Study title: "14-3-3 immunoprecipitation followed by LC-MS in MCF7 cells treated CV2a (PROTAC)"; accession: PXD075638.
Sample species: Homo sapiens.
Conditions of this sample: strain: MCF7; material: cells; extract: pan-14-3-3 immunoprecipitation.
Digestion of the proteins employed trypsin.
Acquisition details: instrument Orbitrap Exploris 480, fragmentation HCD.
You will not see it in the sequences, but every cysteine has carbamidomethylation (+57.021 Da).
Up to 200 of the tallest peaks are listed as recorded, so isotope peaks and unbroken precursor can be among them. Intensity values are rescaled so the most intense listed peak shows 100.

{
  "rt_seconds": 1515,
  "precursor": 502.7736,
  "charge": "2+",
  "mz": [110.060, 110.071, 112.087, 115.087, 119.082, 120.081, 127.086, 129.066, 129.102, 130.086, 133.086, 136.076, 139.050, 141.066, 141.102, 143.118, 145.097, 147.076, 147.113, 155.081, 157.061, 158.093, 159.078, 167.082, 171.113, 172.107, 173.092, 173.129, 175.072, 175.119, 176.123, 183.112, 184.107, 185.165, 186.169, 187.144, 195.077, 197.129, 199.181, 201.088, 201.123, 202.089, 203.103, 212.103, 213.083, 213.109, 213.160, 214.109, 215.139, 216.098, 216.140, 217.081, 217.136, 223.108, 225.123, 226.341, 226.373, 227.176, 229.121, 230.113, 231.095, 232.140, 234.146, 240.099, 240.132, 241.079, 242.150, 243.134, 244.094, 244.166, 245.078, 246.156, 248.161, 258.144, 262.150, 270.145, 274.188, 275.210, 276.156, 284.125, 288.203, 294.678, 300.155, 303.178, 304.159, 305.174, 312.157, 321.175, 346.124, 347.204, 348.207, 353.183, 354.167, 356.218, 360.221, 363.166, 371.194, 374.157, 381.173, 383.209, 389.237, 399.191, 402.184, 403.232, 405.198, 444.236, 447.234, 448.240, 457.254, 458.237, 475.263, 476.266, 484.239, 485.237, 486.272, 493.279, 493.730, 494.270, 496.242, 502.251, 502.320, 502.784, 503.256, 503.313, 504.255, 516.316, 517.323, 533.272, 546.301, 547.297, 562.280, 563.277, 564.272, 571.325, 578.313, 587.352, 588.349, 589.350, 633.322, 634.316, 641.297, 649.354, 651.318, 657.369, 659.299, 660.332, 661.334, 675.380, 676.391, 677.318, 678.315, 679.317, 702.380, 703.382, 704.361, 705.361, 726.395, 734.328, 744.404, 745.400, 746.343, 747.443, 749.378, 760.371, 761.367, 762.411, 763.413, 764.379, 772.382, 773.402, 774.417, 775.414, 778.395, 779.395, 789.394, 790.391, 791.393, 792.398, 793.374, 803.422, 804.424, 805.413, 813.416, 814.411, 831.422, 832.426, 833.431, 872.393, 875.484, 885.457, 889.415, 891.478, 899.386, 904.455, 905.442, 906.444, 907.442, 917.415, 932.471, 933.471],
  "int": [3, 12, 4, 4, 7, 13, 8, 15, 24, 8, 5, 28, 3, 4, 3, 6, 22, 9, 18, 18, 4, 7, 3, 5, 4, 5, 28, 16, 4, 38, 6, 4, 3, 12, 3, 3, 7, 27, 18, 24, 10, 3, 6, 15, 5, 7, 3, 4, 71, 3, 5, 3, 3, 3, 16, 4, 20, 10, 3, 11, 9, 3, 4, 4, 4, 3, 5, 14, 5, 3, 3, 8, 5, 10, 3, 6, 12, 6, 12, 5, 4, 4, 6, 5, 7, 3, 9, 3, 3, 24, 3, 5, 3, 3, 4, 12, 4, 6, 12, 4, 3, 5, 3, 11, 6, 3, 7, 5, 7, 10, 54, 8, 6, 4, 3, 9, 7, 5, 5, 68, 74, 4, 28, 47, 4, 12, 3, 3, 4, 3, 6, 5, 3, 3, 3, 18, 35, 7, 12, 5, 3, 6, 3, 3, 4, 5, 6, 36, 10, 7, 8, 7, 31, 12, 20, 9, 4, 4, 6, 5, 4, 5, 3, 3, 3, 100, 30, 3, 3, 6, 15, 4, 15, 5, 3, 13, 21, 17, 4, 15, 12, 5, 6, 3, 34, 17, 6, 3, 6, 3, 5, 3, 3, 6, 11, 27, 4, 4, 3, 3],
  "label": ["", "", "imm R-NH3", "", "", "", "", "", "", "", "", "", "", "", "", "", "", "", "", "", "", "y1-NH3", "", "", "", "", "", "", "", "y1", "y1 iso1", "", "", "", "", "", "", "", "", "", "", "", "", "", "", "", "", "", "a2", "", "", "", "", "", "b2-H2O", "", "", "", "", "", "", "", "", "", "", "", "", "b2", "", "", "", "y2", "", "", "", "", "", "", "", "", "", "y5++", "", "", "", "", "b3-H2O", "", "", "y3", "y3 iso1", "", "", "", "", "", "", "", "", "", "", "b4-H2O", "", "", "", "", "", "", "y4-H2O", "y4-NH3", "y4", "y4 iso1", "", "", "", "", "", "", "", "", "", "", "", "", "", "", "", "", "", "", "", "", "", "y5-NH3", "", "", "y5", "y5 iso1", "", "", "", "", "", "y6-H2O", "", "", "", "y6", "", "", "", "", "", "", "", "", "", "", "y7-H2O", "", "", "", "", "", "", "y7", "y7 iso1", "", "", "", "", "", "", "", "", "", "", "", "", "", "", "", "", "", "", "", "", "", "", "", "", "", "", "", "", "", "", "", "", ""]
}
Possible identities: {"ELSSLQTAR": "confident, 99%"}
Modifications: none | Monoisotopic mass: 1003.5298 Da | Error: +2.8 ppm | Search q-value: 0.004 | Order taken from the database: E1-L2